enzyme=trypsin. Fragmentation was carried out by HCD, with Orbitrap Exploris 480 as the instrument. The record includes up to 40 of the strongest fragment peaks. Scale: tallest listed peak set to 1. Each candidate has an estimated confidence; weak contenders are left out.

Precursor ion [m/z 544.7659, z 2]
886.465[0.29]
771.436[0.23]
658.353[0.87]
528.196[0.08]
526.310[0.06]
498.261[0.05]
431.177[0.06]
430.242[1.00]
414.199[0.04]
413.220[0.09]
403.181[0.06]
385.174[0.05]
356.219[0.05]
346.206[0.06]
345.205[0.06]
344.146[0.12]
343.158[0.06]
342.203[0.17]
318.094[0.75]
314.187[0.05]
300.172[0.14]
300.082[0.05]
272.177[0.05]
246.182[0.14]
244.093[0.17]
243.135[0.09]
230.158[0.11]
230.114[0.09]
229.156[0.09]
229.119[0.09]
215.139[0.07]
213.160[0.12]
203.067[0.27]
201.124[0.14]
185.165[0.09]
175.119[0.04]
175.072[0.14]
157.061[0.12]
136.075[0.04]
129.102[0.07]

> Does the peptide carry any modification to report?
None.

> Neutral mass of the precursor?
1087.517 Da, the result of (m/z minus 1.00728) times 2.

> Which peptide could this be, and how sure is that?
{"SDDLDLPTGR": "99%"}

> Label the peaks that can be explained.
430.242	y4
658.353	y6
318.094	b3
886.465	y8
203.067	b2
771.436	y7
342.203	int(LDL)
175.072	a2
201.124	int(DL-CO)
344.146	int(DDL)
229.119	int(DL)
528.196	b5-H2O
431.177	b4
403.181	a4
300.082	b3-H2O
175.119	y1

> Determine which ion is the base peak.
m/z 430.242 is identified as y4, representing the last 4 residues (PTGR), charge 1+.

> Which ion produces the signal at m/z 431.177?
The identity of the m/z 431.177 peak is b4: the first 4 residues (SDDL), charge 1+.

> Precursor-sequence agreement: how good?
The theoretical m/z is 544.7646, which gives an error of +2.5 ppm.

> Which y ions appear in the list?
y1, y4, y6, y7 and y8.